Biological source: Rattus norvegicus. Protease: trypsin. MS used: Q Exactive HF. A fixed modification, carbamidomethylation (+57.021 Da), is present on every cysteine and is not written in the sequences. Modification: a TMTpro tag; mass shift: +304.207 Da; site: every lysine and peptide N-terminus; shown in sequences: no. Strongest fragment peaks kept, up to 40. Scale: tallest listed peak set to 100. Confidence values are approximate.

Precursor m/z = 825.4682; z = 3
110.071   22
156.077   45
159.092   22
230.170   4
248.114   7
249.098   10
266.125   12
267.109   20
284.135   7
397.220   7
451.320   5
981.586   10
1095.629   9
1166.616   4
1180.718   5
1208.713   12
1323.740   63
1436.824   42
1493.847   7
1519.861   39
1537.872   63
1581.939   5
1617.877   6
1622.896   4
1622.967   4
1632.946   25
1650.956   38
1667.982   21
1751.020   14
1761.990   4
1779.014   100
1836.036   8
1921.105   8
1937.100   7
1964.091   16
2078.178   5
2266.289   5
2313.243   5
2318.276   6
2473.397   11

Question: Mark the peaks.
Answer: 156.077 y1, 284.135 y2, 397.220 y3, 981.586 b3, 1095.629 b4, 1208.713 b5, 1323.740 b6, 1436.824 b7, 1537.872 b8, 1650.956 b9, 1779.014 b10, 2078.178 b12, 266.125 y2-H2O, 267.109 y2-NH3, 1519.861 b8-H2O, 1632.946 b9-H2O, 1761.990 b10-NH3, 1180.718 a5, 1622.967 a9, 1751.020 a10, 110.071 imm. H, 159.092 imm. W

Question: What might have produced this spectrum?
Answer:
1. EKDNIDITLQWLIQH (firm)

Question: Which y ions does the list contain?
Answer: y1, y2 and y3.